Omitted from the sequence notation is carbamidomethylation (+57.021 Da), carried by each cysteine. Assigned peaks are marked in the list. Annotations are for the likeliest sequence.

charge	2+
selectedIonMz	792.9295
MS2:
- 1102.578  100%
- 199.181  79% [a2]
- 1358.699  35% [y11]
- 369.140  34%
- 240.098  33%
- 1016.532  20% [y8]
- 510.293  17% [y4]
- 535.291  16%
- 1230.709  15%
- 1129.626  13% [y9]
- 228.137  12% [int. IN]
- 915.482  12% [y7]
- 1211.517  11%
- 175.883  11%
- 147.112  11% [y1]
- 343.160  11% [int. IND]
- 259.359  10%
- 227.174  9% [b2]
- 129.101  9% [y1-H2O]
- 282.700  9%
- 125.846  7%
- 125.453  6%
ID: IINDLTEYITVYK
P(correct): 99%
Modifications: none
Molecular formula: C74H117N15O23
Monoisotopic mass: 1583.8447 Da
Precursor error: -0.1 ppm
Intensity explained: 47%
Cleavages seen: 6 of 12
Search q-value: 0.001
Organism: Trichoplusia ni

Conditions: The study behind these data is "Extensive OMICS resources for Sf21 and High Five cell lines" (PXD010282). Species in the dataset: Spodoptera frugiperda and Trichoplusia ni. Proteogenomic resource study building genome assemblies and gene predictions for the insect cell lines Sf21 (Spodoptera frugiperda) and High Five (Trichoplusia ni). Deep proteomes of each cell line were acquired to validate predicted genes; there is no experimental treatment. Sample details: strain: High Five; material: cells; extract: tryptic peptides, high pH reversed-phase prefractionated; method: MaxQuant Andromeda peak list, HCD FTMS. The proteins had been digested by trypsin. Peaks come from MaxQuant's processed lists, in which most multiply charged fragments are given as 1+.